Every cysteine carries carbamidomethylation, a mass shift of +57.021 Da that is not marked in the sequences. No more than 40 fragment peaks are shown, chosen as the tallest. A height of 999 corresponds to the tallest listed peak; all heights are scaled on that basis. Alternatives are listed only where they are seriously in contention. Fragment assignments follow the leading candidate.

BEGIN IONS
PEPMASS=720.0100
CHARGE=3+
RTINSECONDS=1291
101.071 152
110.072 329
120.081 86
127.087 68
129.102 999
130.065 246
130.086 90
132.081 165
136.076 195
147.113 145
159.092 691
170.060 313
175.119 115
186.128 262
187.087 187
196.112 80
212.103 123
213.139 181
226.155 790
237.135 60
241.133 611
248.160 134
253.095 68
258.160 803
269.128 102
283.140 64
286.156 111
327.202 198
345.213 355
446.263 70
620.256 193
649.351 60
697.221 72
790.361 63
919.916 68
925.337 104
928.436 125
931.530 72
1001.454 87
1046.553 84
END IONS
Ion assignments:
101.071 → imm(Q)
110.072 → imm(H)
159.092 → imm(W)
248.160 → y2
258.160 → a2
286.156 → b2
327.202 → y3-H2O
345.213 → y3
446.263 → y4
928.436 → y16-NH3(2+)
931.530 → y8
1046.553 → y9
Potential peptides:
- WVQDSMDHLDKQTQTPKT: 0.90
Chemical formula: C92H144N26O32S
Matched intensity: 36%
Bonds covered: 6 of 17
Protein's organism: Homo sapiens
Observed mass: 2157.008 Da
Residues whose order the peaks leave open: W1-V2, Q3-L9, K11-Q14, K17-T18

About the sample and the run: The sample under study is from Homo sapiens. Primary human umbilical vein endothelial cells (HUVECs) were inflammatory stimulated, and their secretome was profiled by shotgun proteomics to find induced cytokines and chemokines. These candidates were then used to build a targeted MRM assay. This dataset holds the shotgun runs of supernatants from interleukin-1 beta stimulated cells. Experimental condition: strain: HUVEC (primary human umbilical vein endothelial cells); material: cell culture supernatant (secretome); treatment: interleukin-1 beta; method: shotgun LC-MS/MS, Q Exactive. These are HCD spectra.